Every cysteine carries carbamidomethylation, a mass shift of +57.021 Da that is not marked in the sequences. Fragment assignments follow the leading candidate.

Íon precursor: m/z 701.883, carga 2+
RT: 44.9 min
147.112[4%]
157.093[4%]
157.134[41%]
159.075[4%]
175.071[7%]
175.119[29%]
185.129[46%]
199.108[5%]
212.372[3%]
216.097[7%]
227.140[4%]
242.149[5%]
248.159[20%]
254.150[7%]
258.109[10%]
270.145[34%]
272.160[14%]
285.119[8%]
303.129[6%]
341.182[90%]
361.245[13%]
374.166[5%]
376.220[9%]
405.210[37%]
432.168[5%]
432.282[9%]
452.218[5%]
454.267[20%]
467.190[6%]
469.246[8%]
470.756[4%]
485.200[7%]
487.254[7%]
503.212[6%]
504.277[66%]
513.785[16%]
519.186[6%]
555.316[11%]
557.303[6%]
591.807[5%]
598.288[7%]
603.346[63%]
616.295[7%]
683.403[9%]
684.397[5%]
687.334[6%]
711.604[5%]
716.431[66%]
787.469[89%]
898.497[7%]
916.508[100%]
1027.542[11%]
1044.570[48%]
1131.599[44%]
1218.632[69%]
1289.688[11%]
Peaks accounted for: 175.119 is y1 +R, 405.210 is y3 +TE, 504.277 is y4 +V, 603.346 is y5 +V, 716.431 is y6 +L, 787.469 is y7 +A, 916.508 is y8 +E, 1044.570 is y9 +Q, 1131.599 is y10 +S, 1218.632 is y11 +S, 1289.688 is y12 +A, 185.129 is b2 +LA, 272.160 is b3 +S, 487.254 is b5 +SQ, 616.295 is b6 +E, 687.334 is b7 +A, 898.497 is y8-H2O, 1027.542 is y9-NH3, 513.785 is y9-H2O++, 557.303 is y10-H2O++, 254.150 is b3-H2O, 341.182 is b4-H2O, 469.246 is b5-H2O, 598.288 is b6-H2O, 157.134 is a2, 159.075 is internal-AS, 175.071 is internal-SS, 216.097 is internal-SQ, 258.109 is internal-QE, 285.119 is internal-SSQ-H2O, 303.129 is internal-SSQ, 374.166 is internal-ASSQ
Proposed peptides:
1. LASSQEALVVTER - 99%
Modified residues: none
Elemental formula: C59H103N17O22
Theoretical neutral mass: 1401.7464 Da
Matched intensity: 82%
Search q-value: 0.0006
Protein: Gremlin-2 (Grem2, O88273)
Protein's organism: Mus musculus
Neutral mass: 1401.751 Da
Peptide ends: one end was not made by the enzyme

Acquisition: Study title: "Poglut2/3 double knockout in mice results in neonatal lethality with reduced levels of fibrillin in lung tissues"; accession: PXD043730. The origin of the sample is Mus musculus. The protein sample was treated with trypsin for digestion. Instrument: Q Exactive, HCD.